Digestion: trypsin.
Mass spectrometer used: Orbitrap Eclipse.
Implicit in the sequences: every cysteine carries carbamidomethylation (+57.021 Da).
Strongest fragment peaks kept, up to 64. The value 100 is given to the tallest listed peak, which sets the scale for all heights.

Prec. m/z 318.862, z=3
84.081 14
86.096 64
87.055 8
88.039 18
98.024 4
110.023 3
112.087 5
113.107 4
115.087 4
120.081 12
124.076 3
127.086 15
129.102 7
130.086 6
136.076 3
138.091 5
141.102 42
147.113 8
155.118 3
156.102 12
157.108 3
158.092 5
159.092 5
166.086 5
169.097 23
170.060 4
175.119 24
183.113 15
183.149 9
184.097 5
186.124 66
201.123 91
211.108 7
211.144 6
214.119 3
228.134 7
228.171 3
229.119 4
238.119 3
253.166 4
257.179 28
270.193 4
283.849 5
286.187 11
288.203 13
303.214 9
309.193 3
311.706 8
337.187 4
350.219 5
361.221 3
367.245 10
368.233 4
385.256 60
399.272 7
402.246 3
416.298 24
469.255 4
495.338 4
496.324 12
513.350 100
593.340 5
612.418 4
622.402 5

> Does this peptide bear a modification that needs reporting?
No.

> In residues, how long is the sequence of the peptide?
The peptide has 8 residues.

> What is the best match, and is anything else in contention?
DLNVPLRK (99%)

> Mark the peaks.
84.081: K-NH3 immonium; 86.096: L/I immonium; 87.055: N immonium; 88.039: a1; 112.087: R-NH3 immonium; 129.102: y1-H2O; 130.086: y1-NH3; 147.113: y1; 183.149: internal PL-CO; 186.124: internal NV-CO; 201.123: a2; 211.108: b2-H2O; 211.144: internal PL; 214.119: internal NV; 228.134: internal LN; 229.119: b2; 257.179: y4++; 270.193: internal LR; 286.187: y2-NH3; 303.214: y2; 367.245: internal PLR; 399.272: y3-NH3; 416.298: y3; 495.338: y4-H2O; 496.324: y4-NH3; 513.350: y4; 612.418: y5

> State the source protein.
Transmembrane protein (TGME49_305270, S8GG18), residues 358 to 365.

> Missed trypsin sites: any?
1 missed, following R7.

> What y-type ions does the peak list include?
y1, y2, y3, y4 and y5.